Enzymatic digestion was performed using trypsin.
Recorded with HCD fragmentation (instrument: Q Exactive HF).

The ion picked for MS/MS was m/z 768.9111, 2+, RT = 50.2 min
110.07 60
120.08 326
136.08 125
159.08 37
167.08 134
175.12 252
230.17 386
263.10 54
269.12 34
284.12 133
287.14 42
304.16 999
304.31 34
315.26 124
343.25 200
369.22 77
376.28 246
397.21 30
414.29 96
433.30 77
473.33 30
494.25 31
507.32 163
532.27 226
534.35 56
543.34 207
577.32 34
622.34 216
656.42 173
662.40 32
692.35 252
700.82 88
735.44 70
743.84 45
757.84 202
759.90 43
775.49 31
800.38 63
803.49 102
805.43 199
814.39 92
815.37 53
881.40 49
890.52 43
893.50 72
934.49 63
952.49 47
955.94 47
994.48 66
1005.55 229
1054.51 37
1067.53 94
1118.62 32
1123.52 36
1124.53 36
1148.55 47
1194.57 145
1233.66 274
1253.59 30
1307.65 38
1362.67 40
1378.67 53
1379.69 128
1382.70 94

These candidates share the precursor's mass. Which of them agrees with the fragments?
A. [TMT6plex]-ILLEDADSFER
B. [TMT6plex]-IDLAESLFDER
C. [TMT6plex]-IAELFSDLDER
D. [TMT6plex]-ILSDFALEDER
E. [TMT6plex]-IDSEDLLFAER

C - [TMT6plex]-IAELFSDLDER. A count of matched b and y ions gives 5 for A, 6 for B, 16 for C, 6 for D and 5 for E.

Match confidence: 99%
Ions assigned: 175.12: y1 | 304.16: y2 | 532.27: y4 | 881.40: y7 | 994.48: y8 | 1123.52: y9 | 1194.57: y10 | 343.25: b1 | 414.29: b2 | 543.34: b3 | 656.42: b4 | 803.49: b5 | 890.52: b6 | 1005.55: b7 | 1118.62: b8 | 1233.66: b9 | 287.14: y2-NH3 | 315.26: a1 | 759.90: precursor-H2O^2+ | 120.08: imm(F) | 230.17: tag ion | 1124.53: y9 M+1
Another precursor seems to contribute: [TMT6plex]-EAFDLFDADGTGTIDMK[TMT6plex]/3 at m/z 768.72, with 376.28: y1 | 507.32: y2 | 577.32: b3 | 622.34: y3 | 692.35: b4 | 805.43: b5 | 952.49: b6 | 1067.53: b7 | 1253.59: b9